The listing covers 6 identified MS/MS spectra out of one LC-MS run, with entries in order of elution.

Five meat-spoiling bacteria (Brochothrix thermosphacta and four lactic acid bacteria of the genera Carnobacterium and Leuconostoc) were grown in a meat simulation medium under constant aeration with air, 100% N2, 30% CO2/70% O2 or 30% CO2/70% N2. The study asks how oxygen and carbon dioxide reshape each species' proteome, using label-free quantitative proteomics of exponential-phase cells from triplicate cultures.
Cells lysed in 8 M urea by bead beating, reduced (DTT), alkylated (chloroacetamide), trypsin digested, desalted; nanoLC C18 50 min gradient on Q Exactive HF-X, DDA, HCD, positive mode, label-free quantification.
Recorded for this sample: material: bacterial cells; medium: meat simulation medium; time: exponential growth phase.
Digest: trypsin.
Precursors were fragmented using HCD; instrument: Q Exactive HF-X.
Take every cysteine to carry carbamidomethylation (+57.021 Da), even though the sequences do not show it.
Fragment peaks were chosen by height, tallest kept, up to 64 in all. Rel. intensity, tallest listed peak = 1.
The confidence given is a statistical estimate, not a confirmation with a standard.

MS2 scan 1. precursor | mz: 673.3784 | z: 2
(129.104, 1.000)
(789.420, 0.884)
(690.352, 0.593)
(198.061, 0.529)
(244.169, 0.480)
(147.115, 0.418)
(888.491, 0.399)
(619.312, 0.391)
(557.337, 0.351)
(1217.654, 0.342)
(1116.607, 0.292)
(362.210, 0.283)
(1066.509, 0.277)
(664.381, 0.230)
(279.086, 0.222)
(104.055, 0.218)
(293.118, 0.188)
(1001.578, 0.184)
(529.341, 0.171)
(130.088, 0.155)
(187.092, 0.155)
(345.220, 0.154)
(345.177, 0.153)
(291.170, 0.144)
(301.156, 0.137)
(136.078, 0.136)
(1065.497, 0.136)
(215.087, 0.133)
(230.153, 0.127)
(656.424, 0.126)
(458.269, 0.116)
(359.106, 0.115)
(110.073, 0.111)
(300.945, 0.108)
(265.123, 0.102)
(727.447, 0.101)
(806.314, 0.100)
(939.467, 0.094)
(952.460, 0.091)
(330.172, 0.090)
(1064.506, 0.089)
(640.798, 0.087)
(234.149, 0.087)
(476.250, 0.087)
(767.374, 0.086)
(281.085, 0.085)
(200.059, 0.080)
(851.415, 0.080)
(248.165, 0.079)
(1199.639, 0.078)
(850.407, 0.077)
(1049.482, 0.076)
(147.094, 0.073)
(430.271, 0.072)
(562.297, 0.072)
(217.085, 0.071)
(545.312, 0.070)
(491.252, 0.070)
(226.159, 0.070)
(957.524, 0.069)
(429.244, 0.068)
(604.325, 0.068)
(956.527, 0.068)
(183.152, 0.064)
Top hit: KTDLVVAGAEAGSK (confident)
Modifications: none
Molecular formula: C57H100N16O21
Fragment matches:
(129.104, 1.000) = y1-H2O
(789.420, 0.884) = y9
(690.352, 0.593) = y8
(198.061, 0.529) = ?
(244.169, 0.480) = ?
(147.115, 0.418) = y1
(888.491, 0.399) = y10
(619.312, 0.391) = y7
(557.337, 0.351) = b5
(1217.654, 0.342) = y13
(1116.607, 0.292) = y12
(362.210, 0.283) = y4
(1066.509, 0.277) = ?
(664.381, 0.230) = ?
(279.086, 0.222) = ?
(104.055, 0.218) = ?
(293.118, 0.188) = ?
(1001.578, 0.184) = y11
(529.341, 0.171) = a5
(130.088, 0.155) = y1-NH3
(187.092, 0.155) = ?
(345.220, 0.154) = ?
(345.177, 0.153) = ?
(291.170, 0.144) = y3
(301.156, 0.137) = y7-H2O 2+
(136.078, 0.136) = ?
(1065.497, 0.136) = ?
(215.087, 0.133) = ?
(230.153, 0.127) = b2
(656.424, 0.126) = ?
(458.269, 0.116) = b4
(359.106, 0.115) = ?
(110.073, 0.111) = ?
(300.945, 0.108) = ?
(265.123, 0.102) = ?
(727.447, 0.101) = b7
(806.314, 0.100) = ?
(939.467, 0.094) = ?
(952.460, 0.091) = ?
(330.172, 0.090) = int(TDL)
(1064.506, 0.089) = ?
(640.798, 0.087) = ?
(234.149, 0.087) = y2
(476.250, 0.087) = ?
(767.374, 0.086) = ?
(281.085, 0.085) = ?
(200.059, 0.080) = ?
(851.415, 0.080) = ?
(248.165, 0.079) = ?
(1199.639, 0.078) = b13
(850.407, 0.077) = ?
(1049.482, 0.076) = ?
(147.094, 0.073) = ?
(430.271, 0.072) = a4
(562.297, 0.072) = y6
(217.085, 0.071) = int(TD)
(545.312, 0.070) = ?
(491.252, 0.070) = y5
(226.159, 0.070) = ?
(957.524, 0.069) = ?
(429.244, 0.068) = int(TDLV)
(604.325, 0.068) = ?
(956.527, 0.068) = ?
(183.152, 0.064) = ?

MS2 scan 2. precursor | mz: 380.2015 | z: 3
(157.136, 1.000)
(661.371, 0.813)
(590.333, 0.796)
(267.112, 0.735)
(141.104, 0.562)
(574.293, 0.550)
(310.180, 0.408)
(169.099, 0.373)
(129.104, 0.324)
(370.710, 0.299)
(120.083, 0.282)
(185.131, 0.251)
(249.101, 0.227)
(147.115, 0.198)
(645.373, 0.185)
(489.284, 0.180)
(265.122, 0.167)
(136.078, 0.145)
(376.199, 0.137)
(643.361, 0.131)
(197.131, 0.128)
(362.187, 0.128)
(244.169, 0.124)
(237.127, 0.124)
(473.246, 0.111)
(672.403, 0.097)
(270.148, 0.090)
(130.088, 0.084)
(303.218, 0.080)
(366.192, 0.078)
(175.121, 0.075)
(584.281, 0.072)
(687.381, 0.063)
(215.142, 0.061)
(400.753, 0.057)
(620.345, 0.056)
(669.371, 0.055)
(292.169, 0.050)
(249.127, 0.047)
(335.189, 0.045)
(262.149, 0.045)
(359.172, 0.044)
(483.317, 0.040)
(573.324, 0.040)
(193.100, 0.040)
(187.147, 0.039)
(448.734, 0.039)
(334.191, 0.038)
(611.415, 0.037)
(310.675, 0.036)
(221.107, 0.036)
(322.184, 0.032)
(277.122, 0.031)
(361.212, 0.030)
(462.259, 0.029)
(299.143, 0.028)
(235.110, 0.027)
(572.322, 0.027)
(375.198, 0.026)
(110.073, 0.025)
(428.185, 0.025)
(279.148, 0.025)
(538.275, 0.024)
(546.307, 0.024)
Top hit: ELFETTDKR (probable)
Modifications: none
Molecular formula: C49H79N13O18
Fragment matches:
(157.136, 1.000) = ?
(661.371, 0.813) = ?
(590.333, 0.796) = ?
(267.112, 0.735) = ?
(141.104, 0.562) = ?
(574.293, 0.550) = ?
(310.180, 0.408) = ?
(169.099, 0.373) = ?
(129.104, 0.324) = ?
(370.710, 0.299) = ?
(120.083, 0.282) = immonium F
(185.131, 0.251) = ?
(249.101, 0.227) = ?
(147.115, 0.198) = ?
(645.373, 0.185) = ?
(489.284, 0.180) = ?
(265.122, 0.167) = ?
(136.078, 0.145) = ?
(376.199, 0.137) = ?
(643.361, 0.131) = ?
(197.131, 0.128) = ?
(362.187, 0.128) = ?
(244.169, 0.124) = ?
(237.127, 0.124) = ?
(473.246, 0.111) = ?
(672.403, 0.097) = ?
(270.148, 0.090) = ?
(130.088, 0.084) = ?
(303.218, 0.080) = y2
(366.192, 0.078) = y6-H2O 2+
(175.121, 0.075) = y1
(584.281, 0.072) = ?
(687.381, 0.063) = ?
(215.142, 0.061) = a2
(400.753, 0.057) = ?
(620.345, 0.056) = y5
(669.371, 0.055) = ?
(292.169, 0.050) = ?
(249.127, 0.047) = ?
(335.189, 0.045) = ?
(262.149, 0.045) = ?
(359.172, 0.044) = ?
(483.317, 0.040) = ?
(573.324, 0.040) = ?
(193.100, 0.040) = ?
(187.147, 0.039) = ?
(448.734, 0.039) = y7 2+
(334.191, 0.038) = ?
(611.415, 0.037) = ?
(310.675, 0.036) = y5 2+
(221.107, 0.036) = ?
(322.184, 0.032) = ?
(277.122, 0.031) = ?
(361.212, 0.030) = ?
(462.259, 0.029) = ?
(299.143, 0.028) = ?
(235.110, 0.027) = ?
(572.322, 0.027) = ?
(375.198, 0.026) = y6 2+
(110.073, 0.025) = ?
(428.185, 0.025) = ?
(279.148, 0.025) = ?
(538.275, 0.024) = ?
(546.307, 0.024) = ?

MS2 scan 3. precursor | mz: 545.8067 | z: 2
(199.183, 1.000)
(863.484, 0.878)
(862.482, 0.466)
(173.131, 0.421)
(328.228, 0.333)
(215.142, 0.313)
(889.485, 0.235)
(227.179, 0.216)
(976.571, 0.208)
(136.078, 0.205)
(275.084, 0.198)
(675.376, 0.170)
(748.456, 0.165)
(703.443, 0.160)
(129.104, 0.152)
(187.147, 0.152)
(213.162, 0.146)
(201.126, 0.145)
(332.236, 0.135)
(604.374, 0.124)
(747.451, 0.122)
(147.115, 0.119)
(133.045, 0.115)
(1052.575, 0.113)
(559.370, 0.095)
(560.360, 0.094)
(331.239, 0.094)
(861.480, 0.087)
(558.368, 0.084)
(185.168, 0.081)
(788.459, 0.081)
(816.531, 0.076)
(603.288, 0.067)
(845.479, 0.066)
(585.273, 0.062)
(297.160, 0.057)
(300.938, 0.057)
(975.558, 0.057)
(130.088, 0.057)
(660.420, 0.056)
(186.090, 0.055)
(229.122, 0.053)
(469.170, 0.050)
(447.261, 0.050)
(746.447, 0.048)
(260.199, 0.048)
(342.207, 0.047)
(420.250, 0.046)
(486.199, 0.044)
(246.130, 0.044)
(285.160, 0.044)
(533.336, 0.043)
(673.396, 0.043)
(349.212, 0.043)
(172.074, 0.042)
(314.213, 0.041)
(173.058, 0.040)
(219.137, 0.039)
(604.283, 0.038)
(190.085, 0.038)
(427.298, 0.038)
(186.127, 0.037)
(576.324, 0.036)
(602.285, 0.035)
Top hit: GGCLVALATTK (probable)
Modifications: only the fixed ones
Molecular formula: C46H83N13O15S
Fragment matches:
(199.183, 1.000) = ?
(863.484, 0.878) = ?
(862.482, 0.466) = ?
(173.131, 0.421) = ?
(328.228, 0.333) = ?
(215.142, 0.313) = ?
(889.485, 0.235) = ?
(227.179, 0.216) = ?
(976.571, 0.208) = y9
(136.078, 0.205) = ?
(275.084, 0.198) = b3
(675.376, 0.170) = ?
(748.456, 0.165) = ?
(703.443, 0.160) = y7
(129.104, 0.152) = y1-H2O
(187.147, 0.152) = ?
(213.162, 0.146) = ?
(201.126, 0.145) = ?
(332.236, 0.135) = ?
(604.374, 0.124) = y6
(747.451, 0.122) = ?
(147.115, 0.119) = y1
(133.045, 0.115) = immonium C(cam)
(1052.575, 0.113) = ?
(559.370, 0.095) = ?
(560.360, 0.094) = ?
(331.239, 0.094) = ?
(861.480, 0.087) = ?
(558.368, 0.084) = ?
(185.168, 0.081) = ?
(788.459, 0.081) = ?
(816.531, 0.076) = y8
(603.288, 0.067) = ?
(845.479, 0.066) = ?
(585.273, 0.062) = ?
(297.160, 0.057) = ?
(300.938, 0.057) = ?
(975.558, 0.057) = ?
(130.088, 0.057) = y1-NH3
(660.420, 0.056) = ?
(186.090, 0.055) = ?
(229.122, 0.053) = ?
(469.170, 0.050) = ?
(447.261, 0.050) = ?
(746.447, 0.048) = ?
(260.199, 0.048) = ?
(342.207, 0.047) = ?
(420.250, 0.046) = y4
(486.199, 0.044) = ?
(246.130, 0.044) = ?
(285.160, 0.044) = ?
(533.336, 0.043) = y5
(673.396, 0.043) = ?
(349.212, 0.043) = y3
(172.074, 0.042) = ?
(314.213, 0.041) = ?
(173.058, 0.040) = ?
(219.137, 0.039) = ?
(604.283, 0.038) = ?
(190.085, 0.038) = ?
(427.298, 0.038) = ?
(186.127, 0.037) = ?
(576.324, 0.036) = ?
(602.285, 0.035) = ?
Likely interfering peptide: IIDSTGGLALK (2+), giving b2 (227.179), y2 (260.199), y3 (331.239), b3 (342.207), y6 (558.368), y8 (746.447), y9 (861.480)

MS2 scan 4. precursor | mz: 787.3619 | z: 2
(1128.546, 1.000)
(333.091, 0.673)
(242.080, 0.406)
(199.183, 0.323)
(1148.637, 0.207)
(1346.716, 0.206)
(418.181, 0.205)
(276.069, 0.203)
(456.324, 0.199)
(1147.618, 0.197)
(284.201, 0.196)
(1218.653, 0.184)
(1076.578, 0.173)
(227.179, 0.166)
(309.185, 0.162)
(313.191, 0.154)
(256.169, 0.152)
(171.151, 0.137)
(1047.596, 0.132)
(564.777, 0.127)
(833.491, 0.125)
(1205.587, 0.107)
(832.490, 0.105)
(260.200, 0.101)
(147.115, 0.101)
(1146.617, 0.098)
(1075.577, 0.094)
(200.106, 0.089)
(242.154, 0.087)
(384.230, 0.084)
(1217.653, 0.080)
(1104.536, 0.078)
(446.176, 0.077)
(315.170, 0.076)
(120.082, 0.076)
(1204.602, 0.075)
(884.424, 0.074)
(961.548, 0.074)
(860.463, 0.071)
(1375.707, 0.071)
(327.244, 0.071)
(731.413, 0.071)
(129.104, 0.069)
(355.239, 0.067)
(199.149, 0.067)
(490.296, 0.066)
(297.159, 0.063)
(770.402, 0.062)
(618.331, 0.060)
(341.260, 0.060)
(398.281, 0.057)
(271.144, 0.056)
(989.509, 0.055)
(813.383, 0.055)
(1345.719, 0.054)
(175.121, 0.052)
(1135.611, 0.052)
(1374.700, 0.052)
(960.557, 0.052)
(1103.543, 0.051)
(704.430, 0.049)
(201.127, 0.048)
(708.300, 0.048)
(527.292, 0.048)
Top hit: DCGIPFATEYGTSR (probable)
Modifications: only the fixed ones
Molecular formula: C67H100N18O24S
Fragment matches:
(1128.546, 1.000) = y10
(333.091, 0.673) = b3
(242.080, 0.406) = ?
(199.183, 0.323) = ?
(1148.637, 0.207) = ?
(1346.716, 0.206) = ?
(418.181, 0.205) = a4
(276.069, 0.203) = b2
(456.324, 0.199) = ?
(1147.618, 0.197) = ?
(284.201, 0.196) = ?
(1218.653, 0.184) = ?
(1076.578, 0.173) = ?
(227.179, 0.166) = ?
(309.185, 0.162) = ?
(313.191, 0.154) = ?
(256.169, 0.152) = ?
(171.151, 0.137) = ?
(1047.596, 0.132) = ?
(564.777, 0.127) = y10 2+
(833.491, 0.125) = ?
(1205.587, 0.107) = ?
(832.490, 0.105) = ?
(260.200, 0.101) = ?
(147.115, 0.101) = ?
(1146.617, 0.098) = ?
(1075.577, 0.094) = ?
(200.106, 0.089) = ?
(242.154, 0.087) = ?
(384.230, 0.084) = ?
(1217.653, 0.080) = ?
(1104.536, 0.078) = ?
(446.176, 0.077) = b4
(315.170, 0.076) = ?
(120.082, 0.076) = immonium F
(1204.602, 0.075) = ?
(884.424, 0.074) = y8
(961.548, 0.074) = ?
(860.463, 0.071) = ?
(1375.707, 0.071) = ?
(327.244, 0.071) = ?
(731.413, 0.071) = ?
(129.104, 0.069) = ?
(355.239, 0.067) = ?
(199.149, 0.067) = ?
(490.296, 0.066) = ?
(297.159, 0.063) = ?
(770.402, 0.062) = ?
(618.331, 0.060) = ?
(341.260, 0.060) = ?
(398.281, 0.057) = ?
(271.144, 0.056) = ?
(989.509, 0.055) = ?
(813.383, 0.055) = y7
(1345.719, 0.054) = ?
(175.121, 0.052) = y1
(1135.611, 0.052) = ?
(1374.700, 0.052) = ?
(960.557, 0.052) = ?
(1103.543, 0.051) = ?
(704.430, 0.049) = ?
(201.127, 0.048) = ?
(708.300, 0.048) = ?
(527.292, 0.048) = ?
Likely interfering peptide: ILGAAADQGATLTEIK (2+), giving y1 (147.115), b2 (227.179), y2 (260.200), b3 (284.201), b4 (355.239), y4 (490.296), y6 (704.430), y8 (832.490), y10 (1075.577), y11 (1146.617), y12 (1217.653), y14 (1345.719)

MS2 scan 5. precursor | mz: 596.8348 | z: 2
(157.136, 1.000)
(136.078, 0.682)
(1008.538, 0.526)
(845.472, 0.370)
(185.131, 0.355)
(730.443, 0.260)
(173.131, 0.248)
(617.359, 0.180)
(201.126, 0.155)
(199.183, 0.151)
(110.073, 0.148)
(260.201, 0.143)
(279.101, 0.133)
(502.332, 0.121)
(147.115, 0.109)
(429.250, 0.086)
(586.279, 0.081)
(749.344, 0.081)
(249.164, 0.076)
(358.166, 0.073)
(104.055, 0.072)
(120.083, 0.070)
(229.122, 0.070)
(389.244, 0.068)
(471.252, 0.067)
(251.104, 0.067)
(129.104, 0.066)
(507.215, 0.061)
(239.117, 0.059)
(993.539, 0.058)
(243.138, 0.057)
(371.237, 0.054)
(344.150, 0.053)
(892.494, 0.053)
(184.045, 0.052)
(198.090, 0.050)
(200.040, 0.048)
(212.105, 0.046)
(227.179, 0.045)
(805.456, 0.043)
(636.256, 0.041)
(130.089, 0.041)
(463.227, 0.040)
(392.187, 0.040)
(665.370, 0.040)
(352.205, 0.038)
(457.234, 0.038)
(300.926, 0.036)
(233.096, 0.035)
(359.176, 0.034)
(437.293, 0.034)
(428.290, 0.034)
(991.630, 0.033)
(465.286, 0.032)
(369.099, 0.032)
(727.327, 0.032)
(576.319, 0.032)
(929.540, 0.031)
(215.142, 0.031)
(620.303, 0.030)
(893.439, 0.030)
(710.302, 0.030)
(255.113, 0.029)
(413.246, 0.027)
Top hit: ALYDIDLEIK (confident)
Modifications: none
Molecular formula: C55H89N11O18
Fragment matches:
(157.136, 1.000) = a2
(136.078, 0.682) = immonium Y
(1008.538, 0.526) = y8
(845.472, 0.370) = y7
(185.131, 0.355) = b2
(730.443, 0.260) = y6
(173.131, 0.248) = ?
(617.359, 0.180) = y5
(201.126, 0.155) = int(DI-CO)
(199.183, 0.151) = ?
(110.073, 0.148) = ?
(260.201, 0.143) = y2
(279.101, 0.133) = int(YD)
(502.332, 0.121) = y4
(147.115, 0.109) = y1
(429.250, 0.086) = ?
(586.279, 0.081) = ?
(749.344, 0.081) = ?
(249.164, 0.076) = ?
(358.166, 0.073) = int(DLE)
(104.055, 0.072) = ?
(120.083, 0.070) = ?
(229.122, 0.070) = int(DI)
(389.244, 0.068) = y3
(471.252, 0.067) = int(IDLE)
(251.104, 0.067) = int(YD-CO)
(129.104, 0.066) = y1-H2O
(507.215, 0.061) = int(YDID)
(239.117, 0.059) = ?
(993.539, 0.058) = ?
(243.138, 0.057) = int(LE)
(371.237, 0.054) = y3-H2O
(344.150, 0.053) = int(DID)
(892.494, 0.053) = ?
(184.045, 0.052) = ?
(198.090, 0.050) = ?
(200.040, 0.048) = ?
(212.105, 0.046) = ?
(227.179, 0.045) = ?
(805.456, 0.043) = ?
(636.256, 0.041) = ?
(130.089, 0.041) = y1-NH3
(463.227, 0.040) = b4
(392.187, 0.040) = int(LYD)
(665.370, 0.040) = ?
(352.205, 0.038) = ?
(457.234, 0.038) = int(DIDL)
(300.926, 0.036) = ?
(233.096, 0.035) = ?
(359.176, 0.034) = ?
(437.293, 0.034) = ?
(428.290, 0.034) = ?
(991.630, 0.033) = ?
(465.286, 0.032) = ?
(369.099, 0.032) = ?
(727.327, 0.032) = ?
(576.319, 0.032) = ?
(929.540, 0.031) = ?
(215.142, 0.031) = ?
(620.303, 0.030) = ?
(893.439, 0.030) = ?
(710.302, 0.030) = ?
(255.113, 0.029) = ?
(413.246, 0.027) = ?
Likely interfering peptide: TIHAIEVMGEMFPNAK (3+), giving b2 (215.142), b3 (352.205), y4 (429.250), y5 (576.319), b6 (665.370)

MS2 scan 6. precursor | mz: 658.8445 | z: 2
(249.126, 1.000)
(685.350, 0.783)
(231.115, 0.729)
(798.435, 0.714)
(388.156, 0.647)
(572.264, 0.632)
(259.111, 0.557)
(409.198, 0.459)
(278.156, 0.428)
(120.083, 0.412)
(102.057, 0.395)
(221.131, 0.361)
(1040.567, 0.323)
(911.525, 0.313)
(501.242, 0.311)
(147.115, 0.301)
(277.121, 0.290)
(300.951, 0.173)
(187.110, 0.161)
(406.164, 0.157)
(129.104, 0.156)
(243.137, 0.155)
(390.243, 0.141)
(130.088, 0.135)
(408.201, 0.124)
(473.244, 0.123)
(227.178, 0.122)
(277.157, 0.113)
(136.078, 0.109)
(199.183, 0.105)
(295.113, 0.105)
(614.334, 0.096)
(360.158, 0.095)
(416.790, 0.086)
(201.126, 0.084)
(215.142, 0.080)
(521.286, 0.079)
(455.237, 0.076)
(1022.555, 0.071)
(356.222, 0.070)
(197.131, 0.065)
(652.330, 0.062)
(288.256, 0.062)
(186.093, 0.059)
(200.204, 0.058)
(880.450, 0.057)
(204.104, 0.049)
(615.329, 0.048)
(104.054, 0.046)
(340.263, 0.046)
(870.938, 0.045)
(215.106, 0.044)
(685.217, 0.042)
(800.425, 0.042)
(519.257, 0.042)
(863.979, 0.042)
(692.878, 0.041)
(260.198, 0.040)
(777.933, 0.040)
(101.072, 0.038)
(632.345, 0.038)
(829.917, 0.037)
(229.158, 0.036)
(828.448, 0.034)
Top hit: EFELLLYMMK (confident)
Modifications: none
Molecular formula: C62H97N11O16S2
Fragment matches:
(249.126, 1.000) = a2
(685.350, 0.783) = y5
(231.115, 0.729) = ?
(798.435, 0.714) = y6
(388.156, 0.647) = b3-H2O
(572.264, 0.632) = y4
(259.111, 0.557) = b2-H2O
(409.198, 0.459) = y3
(278.156, 0.428) = y2
(120.083, 0.412) = immonium F
(102.057, 0.395) = a1
(221.131, 0.361) = ?
(1040.567, 0.323) = y8
(911.525, 0.313) = y7
(501.242, 0.311) = b4-H2O
(147.115, 0.301) = y1
(277.121, 0.290) = b2
(300.951, 0.173) = ?
(187.110, 0.161) = ?
(406.164, 0.157) = b3
(129.104, 0.156) = y1-H2O
(243.137, 0.155) = int(EL)
(390.243, 0.141) = int(LLY)
(130.088, 0.135) = y1-NH3
(408.201, 0.124) = int(LYM)
(473.244, 0.123) = ?
(227.178, 0.122) = int(LL)
(277.157, 0.113) = int(LY)
(136.078, 0.109) = immonium Y
(199.183, 0.105) = int(LL-CO)
(295.113, 0.105) = int(YM)
(614.334, 0.096) = ?
(360.158, 0.095) = ?
(416.790, 0.086) = ?
(201.126, 0.084) = ?
(215.142, 0.080) = int(EL-CO)
(521.286, 0.079) = int(LLYM)
(455.237, 0.076) = ?
(1022.555, 0.071) = y8-H2O
(356.222, 0.070) = int(ELL)
(197.131, 0.065) = ?
(652.330, 0.062) = ?
(288.256, 0.062) = ?
(186.093, 0.059) = ?
(200.204, 0.058) = ?
(880.450, 0.057) = ?
(204.104, 0.049) = ?
(615.329, 0.048) = ?
(104.054, 0.046) = immonium M
(340.263, 0.046) = int(LLL)
(870.938, 0.045) = ?
(215.106, 0.044) = ?
(685.217, 0.042) = ?
(800.425, 0.042) = ?
(519.257, 0.042) = b4
(863.979, 0.042) = ?
(692.878, 0.041) = ?
(260.198, 0.040) = ?
(777.933, 0.040) = ?
(101.072, 0.038) = ?
(632.345, 0.038) = ?
(829.917, 0.037) = ?
(229.158, 0.036) = ?
(828.448, 0.034) = ?